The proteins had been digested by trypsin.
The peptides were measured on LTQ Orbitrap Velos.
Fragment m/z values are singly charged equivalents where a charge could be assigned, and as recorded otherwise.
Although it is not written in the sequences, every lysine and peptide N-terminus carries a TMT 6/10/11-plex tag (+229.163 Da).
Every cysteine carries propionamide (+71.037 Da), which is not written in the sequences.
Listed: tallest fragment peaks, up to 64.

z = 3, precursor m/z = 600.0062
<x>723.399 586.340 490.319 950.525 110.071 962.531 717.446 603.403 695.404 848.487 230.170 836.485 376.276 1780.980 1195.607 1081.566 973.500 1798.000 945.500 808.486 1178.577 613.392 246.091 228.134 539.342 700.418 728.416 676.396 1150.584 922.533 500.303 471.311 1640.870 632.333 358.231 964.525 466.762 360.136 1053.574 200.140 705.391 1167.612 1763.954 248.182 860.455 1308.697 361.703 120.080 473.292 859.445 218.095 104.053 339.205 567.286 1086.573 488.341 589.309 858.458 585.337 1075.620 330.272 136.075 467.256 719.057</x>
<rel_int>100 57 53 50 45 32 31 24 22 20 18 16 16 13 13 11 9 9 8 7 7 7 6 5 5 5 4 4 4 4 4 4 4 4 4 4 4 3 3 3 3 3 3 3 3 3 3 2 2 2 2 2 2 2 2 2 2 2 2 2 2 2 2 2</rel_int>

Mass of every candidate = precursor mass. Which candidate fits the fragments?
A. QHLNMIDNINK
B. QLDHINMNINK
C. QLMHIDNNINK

B, peptide QLDHINMNINK. The matched b and y ions number 8 for A, 16 for B and 9 for C.

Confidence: 99%
Peak identities:
| m/z | ion |
|---|---|
| 104.053 | imm M |
| 110.071 | imm H |
| 200.140 | internal IN-CO |
| 218.095 | internal NM-CO |
| 228.134 | internal IN |
| 230.170 | tag ion |
| 246.091 | internal NM |
| 358.231 | b1+ |
| 360.136 | internal NMN |
| 376.276 | y1+ |
| 466.762 | b6-H2O++ |
| 467.256 | b6-NH3++ |
| 471.311 | b2+ |
| 473.292 | y2-NH3+ |
| 490.319 | y2+ |
| 586.340 | b3+ |
| 589.309 | b8-H2O++ |
| 603.403 | y3+ |
| 695.404 | a4+ |
| 700.418 | y4-NH3+ |
| 705.391 | b4-H2O+ |
| 717.446 | y4+ |
| 723.399 | b4+ |
| 808.486 | a5+ |
| 836.485 | b5+ |
| 848.487 | y5+ |
| 922.533 | a6+ |
| 945.500 | y6-NH3+ |
| 950.525 | b6+ |
| 962.531 | y6+ |
| 1053.574 | a7+ |
| 1075.620 | y7+ |
| 1081.566 | b7+ |
| 1167.612 | a8+ |
| 1178.577 | b8-NH3+ |
| 1195.607 | b8+ |
| 1308.697 | b9+ |
| 1798.000 | precursor+ |